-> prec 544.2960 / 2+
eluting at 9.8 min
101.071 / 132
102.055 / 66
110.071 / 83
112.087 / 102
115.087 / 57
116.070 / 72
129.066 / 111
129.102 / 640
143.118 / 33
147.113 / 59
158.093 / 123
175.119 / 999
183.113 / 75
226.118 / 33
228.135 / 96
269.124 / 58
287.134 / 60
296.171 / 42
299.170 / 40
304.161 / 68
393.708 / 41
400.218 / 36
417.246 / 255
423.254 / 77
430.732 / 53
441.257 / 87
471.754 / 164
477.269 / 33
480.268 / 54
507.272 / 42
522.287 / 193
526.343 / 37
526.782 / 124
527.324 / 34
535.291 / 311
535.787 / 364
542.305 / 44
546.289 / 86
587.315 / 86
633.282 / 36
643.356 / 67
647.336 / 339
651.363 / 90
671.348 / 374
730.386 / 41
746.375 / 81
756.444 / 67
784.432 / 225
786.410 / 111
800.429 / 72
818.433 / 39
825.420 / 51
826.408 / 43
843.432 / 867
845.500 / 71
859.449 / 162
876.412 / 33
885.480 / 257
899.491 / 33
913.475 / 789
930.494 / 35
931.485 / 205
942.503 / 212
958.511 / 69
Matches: {"GAVGRTELER": "very strong"}
Mods: none
Elemental formula: C44H78N16O16
Theoretical neutral mass: 1086.5782 Da
Precursor mass error: -0.7 ppm
Matched intensity: 69%
Bond coverage: 7 of 9
Protein: MotA/TolQ/ExbB proton channel (Amuc_1865, B2UN68)
Residues: 61-70
Measured neutral mass: 1086.577 Da
Annotation: {"y1": 175.119, "y2": 304.161, "y3": 417.246, "y4": 546.289, "y5": 647.336, "y7^2": 430.732, "y8^2": 480.268, "b2": 129.066, "b3": 228.135, "b5": 441.257, "b6": 542.305, "b7": 671.348, "b8": 784.432, "b9": 913.475, "y1-NH3": 158.093, "y2-NH3": 287.134, "y3-NH3": 400.218, "y6-NH3": 786.410, "y6-NH3^2": 393.708, "y7-NH3": 843.432, "y8-NH3": 942.503, "y8-NH3^2": 471.754, "y9-NH3^2": 507.272, "a2": 101.071, "a7": 643.356, "a9": 885.480, "precursor-H2O^2": 535.291, "precursor-NH3^2": 535.787, "immonium E": 102.055, "immonium R-NH3": 112.087}

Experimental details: The biological material was derived from Akkermansia muciniphila ATCC BAA-835. The protein sample was treated with trypsin for digestion. Acquisition details: instrument Orbitrap Exploris 480, fragmentation HCD.